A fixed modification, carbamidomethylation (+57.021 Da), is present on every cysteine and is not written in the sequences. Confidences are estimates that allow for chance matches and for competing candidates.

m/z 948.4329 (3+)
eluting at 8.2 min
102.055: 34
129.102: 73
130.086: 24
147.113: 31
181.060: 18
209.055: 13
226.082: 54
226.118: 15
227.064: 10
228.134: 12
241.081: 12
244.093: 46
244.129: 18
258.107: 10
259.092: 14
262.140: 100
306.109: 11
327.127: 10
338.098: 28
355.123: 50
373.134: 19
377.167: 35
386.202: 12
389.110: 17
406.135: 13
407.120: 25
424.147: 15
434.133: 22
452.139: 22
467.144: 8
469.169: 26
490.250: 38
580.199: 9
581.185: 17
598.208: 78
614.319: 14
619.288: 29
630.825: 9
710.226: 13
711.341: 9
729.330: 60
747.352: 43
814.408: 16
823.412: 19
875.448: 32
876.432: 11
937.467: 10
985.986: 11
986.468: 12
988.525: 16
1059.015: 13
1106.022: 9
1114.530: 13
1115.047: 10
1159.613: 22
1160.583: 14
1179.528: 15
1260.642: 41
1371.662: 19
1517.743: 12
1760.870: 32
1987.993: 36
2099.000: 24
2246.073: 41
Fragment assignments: y1 +K (147.113), y2 +D (262.140), y3 +D (377.167), y4 +L (490.250), y5 +E (619.288), y6 +Q (747.352), y7 +K (875.448), y8 +L (988.525), y11 +TGN (1260.642), y11++ (630.825), y13 +EQ (1517.743), y15 +DK (1760.870), y16++ +L (937.467), y17 +N (1987.993), y18++ +E (1059.015), y19 +E (2246.073), b2 +[Gln->pyro-Glu]-QN (226.082), b3 +E (355.123), b4 +N (469.169), b5 +E (598.208), y1-H2O (129.102), y1-NH3 (130.086), y2-H2O (244.129), y12-NH3 (1371.662), y14-H2O++ (814.408), y17-NH3++ (985.986), y19-H2O++ (1114.530), b2-NH3 (209.055), b3-NH3 (338.098), b4-NH3 (452.139), b5-H2O (580.199), b5-NH3 (581.185), b6-NH3 (710.226), a3 (327.127), internal-NL (228.134), internal-EE-H2O (241.081), internal-NE (244.093), internal-EQ (258.107), internal-EE (259.092), internal-ENE (373.134), internal-KEQ (386.202), Imm-E (102.055)
Likeliest peptide: [Gln->pyro-Glu]-QNENEEENLDKEQTGNLKQELDDK (confidence 99%)
Modifications: cyclisation to pyroglutamate on the N-terminus | Chemical formula: C115H183N33O51 | Calculated mass: 2842.2741 Da | Error: +1.0 ppm | Observed mass: 2842.277 Da | Stretches of unproven order: Q1-N2, D10-K11, E12-Q13, T14-N16

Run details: Experimental condition: material: cells. Digestion was done with trypsin. Recorded on Orbitrap Fusion Lumos.